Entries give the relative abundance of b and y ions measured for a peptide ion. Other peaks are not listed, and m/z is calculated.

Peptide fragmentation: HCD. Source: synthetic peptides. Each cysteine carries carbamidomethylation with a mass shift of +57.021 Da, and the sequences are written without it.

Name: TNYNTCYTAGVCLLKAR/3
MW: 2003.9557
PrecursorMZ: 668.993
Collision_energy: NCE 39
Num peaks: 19
175.119 92 y1
216.098 100 b2
246.156 28 y2
374.251 33 y3
379.161 15 b3
380.729 9 y6++
458.773 8 y8++
487.335 39 y4
494.292 10 y9++
544.816 7 y10++
600.419 30 y5
626.348 8 y11++
760.450 66 y6
859.518 16 y7
916.540 74 y8
987.577 56 y9
1088.625 57 y10
1251.688 29 y11
1411.719 9 y12

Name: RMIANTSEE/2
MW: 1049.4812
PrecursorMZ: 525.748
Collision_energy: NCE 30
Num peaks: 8
148.060 95 y1
277.103 23 y2
401.233 22 b3
472.270 18 b4
586.313 51 b5
687.361 54 b6
774.393 70 b7
903.435 100 b8

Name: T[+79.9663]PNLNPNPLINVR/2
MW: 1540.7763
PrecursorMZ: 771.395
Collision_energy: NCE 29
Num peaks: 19
175.119 5 y1
274.187 2 y2
279.074 4 b2
388.230 11 y3
393.117 2 b3
461.777 9 y8++
501.314 4 y4
506.201 2 b4
518.799 3 y9++
614.398 2 y5
620.244 4 b5
680.888 13 y12++
711.451 22 y6
825.494 4 y7
922.547 100 y8
1036.590 37 y9
1149.674 30 y10
1263.717 4 y11
1360.770 2 y12

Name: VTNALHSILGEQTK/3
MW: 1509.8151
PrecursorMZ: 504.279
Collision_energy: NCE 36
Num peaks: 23
147.113 28 y1
201.123 47 b2
248.160 45 y2
315.166 3 b3
338.187 14 y6++
376.219 18 y3
386.203 4 b4
505.262 17 y4
506.775 58 y9++
562.283 76 y5
568.309 3 b11++
598.835 9 y11++
636.346 11 b6
655.857 16 y12++
675.367 72 y6
706.381 28 y13++
723.378 5 b7
788.451 37 y7
875.483 100 y8
1012.542 58 y9
1125.626 7 y10
1135.611 1 b11
1196.663 4 y11

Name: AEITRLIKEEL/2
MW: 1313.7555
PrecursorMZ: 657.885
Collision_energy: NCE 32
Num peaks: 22
132.102 25 y1
201.087 38 b2
261.145 6 y2
314.171 5 b3
390.187 6 y3
463.295 2 b8++
501.303 4 y8++
518.282 39 y4
527.816 68 b9++
557.845 17 y9++
571.320 21 b5
592.338 69 b10++
622.366 7 y10++
631.366 6 y5
684.404 34 b6
744.450 2 y6
797.488 100 b7
900.551 6 y7
925.583 82 b8
1001.599 24 y8
1054.625 32 b9
1114.683 20 y9

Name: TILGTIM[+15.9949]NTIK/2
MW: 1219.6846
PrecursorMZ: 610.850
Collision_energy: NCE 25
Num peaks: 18
147.113 5 y1
215.139 95 b2
260.197 2 y2
328.223 17 b3
361.245 1 y3
385.245 4 b4
418.731 4 y7++
447.242 1 y8++
475.287 4 y4
486.292 2 b5
503.784 81 y9++
560.326 3 y10++
622.323 13 y5
735.407 14 y6
836.455 14 y7
860.455 2 b8
893.476 77 y8
1006.560 100 y9

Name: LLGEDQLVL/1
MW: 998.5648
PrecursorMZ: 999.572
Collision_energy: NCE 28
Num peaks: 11
227.175 13 b2
231.170 2 y2
284.197 4 b3
413.239 14 b4
472.313 7 y4
528.266 23 b5
656.325 85 b6
769.409 100 b7
773.404 3 y7
868.477 61 b8
886.488 2 y8

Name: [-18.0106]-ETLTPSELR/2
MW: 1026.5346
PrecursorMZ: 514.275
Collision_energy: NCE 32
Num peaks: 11
175.119 10 y1
288.203 10 y2
301.169 20 y5++
326.171 3 b3
351.693 5 y6++
417.246 2 y3
427.219 21 b4
504.278 8 y4
601.330 100 y5
702.378 7 y6
815.462 3 y7

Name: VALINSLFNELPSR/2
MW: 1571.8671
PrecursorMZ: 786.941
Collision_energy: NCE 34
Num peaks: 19
171.113 54 b2
175.119 13 y1
262.151 4 y2
284.197 59 b3
359.204 56 y3
397.281 4 b4
472.288 28 y4
511.324 1 b5
598.356 2 b6
601.330 9 y5
715.373 27 y6
862.442 62 y7
975.526 26 y8
1062.558 44 y9
1101.594 1 b10
1176.601 100 y10
1289.685 30 y11
1402.769 7 y12
1473.806 2 y13

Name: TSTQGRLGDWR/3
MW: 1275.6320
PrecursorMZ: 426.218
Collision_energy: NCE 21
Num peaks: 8
189.087 17 b2
361.198 35 y2
430.230 17 y7++
458.728 2 b9++
494.260 26 y8++
533.247 2 y4
544.783 100 y9++
588.299 46 y10++

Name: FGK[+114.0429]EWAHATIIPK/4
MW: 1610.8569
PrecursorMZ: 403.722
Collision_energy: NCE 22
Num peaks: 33
122.586 3 y2++
147.113 15 y1
179.128 2 y3++
205.097 9 b2
224.121 7 b3++
244.166 100 y2
286.194 1 y5++
288.642 8 b4++
321.713 2 y6++
324.156 3 b7+++
346.203 2 y9+++
347.835 1 b8+++
357.250 14 y3
381.517 1 b9+++
381.682 2 b5++
425.761 24 y8++
447.235 4 b3
469.930 40 y11+++
470.334 5 y4
485.730 3 b7++
488.937 46 y12+++
518.801 30 y9++
521.249 4 b8++
571.381 8 y5
571.773 34 b9++
576.278 3 b4
583.322 25 y10++
628.315 22 b10++
642.419 8 y6
704.391 6 y11++
779.477 2 y7
833.394 1 b6
1142.538 2 b9

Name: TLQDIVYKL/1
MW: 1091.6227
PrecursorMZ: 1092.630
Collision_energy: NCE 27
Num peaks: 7
260.197 20 y2
423.260 28 y3
458.225 84 b4
522.329 50 y4
571.309 100 b5
670.377 73 b6
833.440 51 b7